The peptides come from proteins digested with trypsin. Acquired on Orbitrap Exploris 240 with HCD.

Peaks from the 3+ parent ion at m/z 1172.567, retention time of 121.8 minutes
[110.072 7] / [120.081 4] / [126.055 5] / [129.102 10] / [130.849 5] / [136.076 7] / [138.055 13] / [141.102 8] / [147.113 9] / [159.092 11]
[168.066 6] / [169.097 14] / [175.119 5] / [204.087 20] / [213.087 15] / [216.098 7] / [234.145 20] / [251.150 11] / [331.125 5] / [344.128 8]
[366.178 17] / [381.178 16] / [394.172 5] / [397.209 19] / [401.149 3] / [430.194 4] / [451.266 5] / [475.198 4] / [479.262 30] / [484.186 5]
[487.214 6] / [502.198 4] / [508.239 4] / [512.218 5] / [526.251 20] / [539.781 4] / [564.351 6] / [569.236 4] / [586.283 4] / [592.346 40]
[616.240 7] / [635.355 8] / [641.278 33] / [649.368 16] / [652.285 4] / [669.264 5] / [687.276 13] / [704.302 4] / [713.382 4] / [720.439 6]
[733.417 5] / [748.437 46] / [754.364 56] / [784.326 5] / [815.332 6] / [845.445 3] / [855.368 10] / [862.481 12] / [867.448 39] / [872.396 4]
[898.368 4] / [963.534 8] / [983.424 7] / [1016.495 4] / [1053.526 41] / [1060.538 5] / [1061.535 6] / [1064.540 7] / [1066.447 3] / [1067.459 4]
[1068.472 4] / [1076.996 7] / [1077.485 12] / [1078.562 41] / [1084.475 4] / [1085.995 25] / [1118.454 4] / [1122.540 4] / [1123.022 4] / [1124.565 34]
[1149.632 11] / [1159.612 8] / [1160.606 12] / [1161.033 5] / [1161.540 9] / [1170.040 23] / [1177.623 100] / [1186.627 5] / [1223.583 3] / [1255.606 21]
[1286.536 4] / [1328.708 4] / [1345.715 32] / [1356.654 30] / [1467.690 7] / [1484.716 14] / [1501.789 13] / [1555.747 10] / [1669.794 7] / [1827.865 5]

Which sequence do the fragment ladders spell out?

The 3+ precursor at m/z 1172.567 corresponds to a neutral mass of 3514.679 Da.

Start at 19.018 (water plus a proton) and follow the y series from the C-terminus:
y1 147.113: +128.095 = K
y2 234.145: +87.032 = S
y3 397.209: +163.064 = Y
y4 526.251: +129.042 = E
y5 641.278: +115.027 = D
y6 754.364: +113.086 = L/I
y7 867.448: +113.084 = L/I
y8 1053.526: +186.078 = W
y9 1124.565: +71.039 = A
y10 1255.606: +131.041 = M
y11 1356.654: +101.048 = T
y12 1484.716: +128.062 = Q
y13 1555.747: +71.031 = A
y14 1669.794: +114.047 = N
y16 1827.865: +158.071 = tentatively A + S, or G + T, order unknown
From: last y ion; to: whole peptide (MH+); difference: 1687.82 = an open gap

We read the b series from the N-terminus, starting from a proton (1.007):
b2 251.150: +250.143 = tentatively H + L/I, order unknown
b3 366.178: +115.028 = D
b4 479.262: +113.084 = L/I
b5 592.346: +113.084 = L/I
b6 649.368: +57.022 = G
b7 748.437: +99.069 = V
b8 862.481: +114.044 = N
b9 963.534: +101.053 = T
b10 1078.562: +115.028 = D
b11 1177.623: +99.061 = V
b13 1345.715: +168.092 = tentatively A + P, order unknown

Joining the ladders at b 1345.715 and y 1827.865: 343.11 = an open gap

Sequence with mass gaps: <gap 250.143>DLLGVNTDV<gap 168.092><gap 343.11><gap 158.071>NAQTMAWLLDEYSK. Leu and Ile weigh the same, so both are written L.

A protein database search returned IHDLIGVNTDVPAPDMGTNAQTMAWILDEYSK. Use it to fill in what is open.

250.143 = IH (calculated 250.143)
168.092 = PA (calculated 168.090)
343.11 = PDM (calculated 343.120)
158.071 = GT (calculated 158.069)
Calculated mass 3514.675 Da; observed 3514.679 Da.

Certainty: near certain, 99%
Ion assignments:
- 147.113: y1
- 234.145: y2
- 397.209: y3
- 526.251: y4
- 641.278: y5
- 754.364: y6
- 867.448: y7
- 1053.526: y8
- 1124.565: y9
- 1255.606: y10
- 1356.654: y11
- 1484.716: y12
- 1555.747: y13
- 1669.794: y14
- 1827.865: y16
- 1085.995: y19^2
- 1170.040: y21^2
- 251.150: b2
- 366.178: b3
- 479.262: b4
- 592.346: b5
- 649.368: b6
- 748.437: b7
- 862.481: b8
- 963.534: b9
- 1078.562: b10
- 539.781: b10^2
- 1177.623: b11
- 1345.715: b13
- 1016.495: b20^2
- 129.102: y1-H2O
- 508.239: y4-H2O
- 1467.690: y12-NH3
- 1076.996: y19-H2O^2
- 1077.485: y19-NH3^2
- 1161.033: y21-H2O^2
- 1060.538: b10-H2O
- 1061.535: b10-NH3
- 1159.612: b11-H2O
- 1160.606: b11-NH3
- 1122.540: b22-NH3^2
- 1223.583: b24-NH3^2
- 451.266: a4
- 564.351: a5
- 720.439: a7
- 1149.632: a11
- 141.102: internal PA-CO
- 169.097: internal PA
- 213.087: internal PD
- 216.098: internal NT
- 331.125: internal NTD
- 344.128: internal PDM
- 381.178: internal PAPD
- 401.149: internal PDMG
- 430.194: internal VNTD
- 502.198: internal PDMGT
- 512.218: internal PAPDM
- 569.236: internal PAPDMG
- 616.240: internal PDMGTN
- 110.072: imm H
- 136.076: imm Y
- 159.092: imm W
- 1161.540: y21-H2O^2 iso1